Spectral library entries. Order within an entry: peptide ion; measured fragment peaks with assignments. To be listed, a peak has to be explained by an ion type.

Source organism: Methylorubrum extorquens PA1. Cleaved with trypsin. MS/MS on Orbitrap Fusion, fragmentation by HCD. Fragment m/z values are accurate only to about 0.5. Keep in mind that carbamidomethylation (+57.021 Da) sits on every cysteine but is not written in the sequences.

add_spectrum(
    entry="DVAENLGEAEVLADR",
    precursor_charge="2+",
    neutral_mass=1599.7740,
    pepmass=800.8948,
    mass_to_charge=np.array([175.12,187.16,215.10,286.14,361.15,387.18,415.30,474.30,529.12,573.43,642.33,702.33,773.44,774.54,902.48,941.55,959.49,960.57,1072.63,1186.68,1187.81]),
    abundance=np.array([7,23,22,15,16,7,11,19,17,15,23,12,36,15,14,6,100,38,15,14,7]),
    ann=["y1","a2","b2","b3","y3","a4","b4","y4","b5","y5","b6","y6","y7","y7 isotope","y8","y9-H2O","y9","y9 isotope","y10","y11","y11 isotope"]
)
ID confidence: confident

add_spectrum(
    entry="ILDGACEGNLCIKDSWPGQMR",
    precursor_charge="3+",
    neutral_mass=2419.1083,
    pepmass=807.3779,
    mass_to_charge=np.array([199.14,227.15,294.64,342.14,491.22,588.44,589.43,689.35,831.71,861.56,862.55,896.29,976.43,977.61,1011.75,1040.38,1097.87,1104.45,1154.37]),
    abundance=np.array([87,23,7,15,9,50,20,7,30,18,12,34,100,17,22,54,95,23,24]),
    ann=["a2","b2","y5++","b3","y4","y5","y5 isotope","y11++","y14++","y7","y7 isotope","y15++","y8","y8 isotope","y17++","y18++","y19++","y9","y20++"]
)
ID confidence: confident

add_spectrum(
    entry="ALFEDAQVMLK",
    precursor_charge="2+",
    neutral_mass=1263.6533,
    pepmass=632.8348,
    mass_to_charge=np.array([120.12,129.16,147.11,157.11,185.13,260.10,332.14,391.25,490.38,532.00,618.53,672.41,689.44,690.46,804.49,805.56,915.55,933.52,934.56,1080.62,1081.68]),
    abundance=np.array([82,15,19,100,51,12,10,26,14,8,8,7,28,11,86,31,9,54,16,36,14]),
    ann=["Imm-F","y1-H2O","y1","a2","b2","y2","b3","y3","y4","y9-H2O++","y5","y6-NH3","y6","y6 isotope","y7","y7 isotope","y8-H2O","y8","y8 isotope","y9","y9 isotope"]
)
ID confidence: confident

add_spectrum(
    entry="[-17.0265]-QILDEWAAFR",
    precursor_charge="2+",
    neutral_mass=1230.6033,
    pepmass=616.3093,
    mass_to_charge=np.array([159.05,175.11,197.15,225.17,305.15,322.12,338.15,376.15,393.18,394.21,453.22,454.11,464.25,465.24,582.32,650.37,651.37,761.45,768.49,769.47,779.43,780.52,839.38,894.44,895.46]),
    abundance=np.array([7,24,9,3,4,39,17,5,54,8,19,3,100,11,13,89,22,5,11,3,30,8,4,42,10]),
    ann=["Imm-W","y1","a2","b2","y2-NH3","y2","b3","y3-NH3","y3","y3 isotope","b4","b4 isotope","y4","y4 isotope","b5","y5","y5 isotope","y6-H2O","b6","b6 isotope","y6","y6 isotope","b7","y7","y7 isotope"]
)
ID confidence: confident

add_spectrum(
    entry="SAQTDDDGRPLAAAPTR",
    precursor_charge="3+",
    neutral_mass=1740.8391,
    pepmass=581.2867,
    mass_to_charge=np.array([131.12,159.01,373.18,444.24,505.32,515.40,562.79,575.39,586.38,620.44,677.98,728.49,775.37,783.31,792.40,796.49,797.40]),
    abundance=np.array([27,17,6,7,40,9,38,4,6,28,51,100,11,9,22,11,5]),
    ann=["a2","b2","y3","y4","y10++","y5","y11++","parent-H2O+++","y6","y12++","y13++","y14++","b16-H2O++","y15-H2O++","y15++","y8","y8 isotope"]
)
ID confidence: confident